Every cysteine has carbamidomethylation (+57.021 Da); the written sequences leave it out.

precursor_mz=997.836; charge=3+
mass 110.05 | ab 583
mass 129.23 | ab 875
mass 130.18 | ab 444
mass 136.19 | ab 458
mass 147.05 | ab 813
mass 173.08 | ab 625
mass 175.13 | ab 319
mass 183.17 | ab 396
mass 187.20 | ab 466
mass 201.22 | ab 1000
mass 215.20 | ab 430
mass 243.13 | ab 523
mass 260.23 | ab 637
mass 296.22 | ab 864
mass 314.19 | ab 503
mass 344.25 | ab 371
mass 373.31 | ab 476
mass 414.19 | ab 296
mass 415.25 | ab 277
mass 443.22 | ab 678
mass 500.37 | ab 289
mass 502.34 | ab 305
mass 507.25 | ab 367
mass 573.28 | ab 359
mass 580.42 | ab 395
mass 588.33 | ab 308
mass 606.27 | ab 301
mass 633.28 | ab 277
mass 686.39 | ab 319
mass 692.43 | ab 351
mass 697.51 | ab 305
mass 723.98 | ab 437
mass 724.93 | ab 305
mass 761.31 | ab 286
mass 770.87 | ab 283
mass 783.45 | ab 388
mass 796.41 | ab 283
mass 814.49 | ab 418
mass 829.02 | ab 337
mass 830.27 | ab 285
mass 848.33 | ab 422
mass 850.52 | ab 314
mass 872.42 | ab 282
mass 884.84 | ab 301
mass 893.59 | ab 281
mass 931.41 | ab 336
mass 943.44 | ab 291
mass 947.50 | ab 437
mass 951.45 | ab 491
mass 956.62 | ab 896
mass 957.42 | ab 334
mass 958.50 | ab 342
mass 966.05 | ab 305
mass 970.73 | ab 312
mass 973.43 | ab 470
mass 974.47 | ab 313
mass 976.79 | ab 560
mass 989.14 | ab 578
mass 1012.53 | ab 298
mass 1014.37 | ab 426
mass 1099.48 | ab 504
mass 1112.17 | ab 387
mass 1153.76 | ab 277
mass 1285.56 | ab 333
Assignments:
| m/z | ion |
|---|---|
| 147.05 | y_1 +K |
| 260.23 | y_2 +L |
| 373.31 | y_3 +L |
| 502.34 | y_4 +E |
| 573.28 | y_5 +A |
| 686.39 | y_6 +L |
| 814.49 | y_7 +Q |
| 951.45 | y_8 +H |
| 580.42 | y_10^2+ +HA |
| 723.98 | y_13^2+ +GTE |
| 956.62 | y_17^2+ |
| 1014.37 | y_18^2+ +D |
| 850.52 | y_22^3+ |
| 893.59 | y_23^3+ +E |
| 931.41 | y_24^3+ +I |
| 201.22 | b_2 +VT |
| 314.19 | b_3 +I |
| 443.22 | b_4 +E |
| 606.27 | b_5 +Y |
| 1153.76 | b_20^2+ |
| 296.22 | b_3-18 |
| 588.33 | b_5-18 |
| 173.08 | a_2 |
| 796.41 | y_7-18 or y_21^3+ |
| 943.44 | b_25-18^3+ or b_25-17^3+ |
| 947.50 | b_8-18 or y_17-18^2+ |
| 110.05 | imm(H) |
| 136.19 | imm(Y) |
Suggested sequence: VTIEYVM[Oxidation]LDHVNDGTEHAHQLAELLK
ID confidence: 99%
Monoisotopic mass: 2990.4808 Da
Bond coverage: 16 of 25
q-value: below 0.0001
Neutral mass: 2990.486 Da

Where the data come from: Organism(s): Salmonella phage SPN3US. Recorded for this sample: material: cells; medium: M9CA medium with glucose. Proteins were subjected to digestion with trypsin. Data were collected on Orbitrap Fusion Lumos. Fragment tolerance: 0.5 m/z.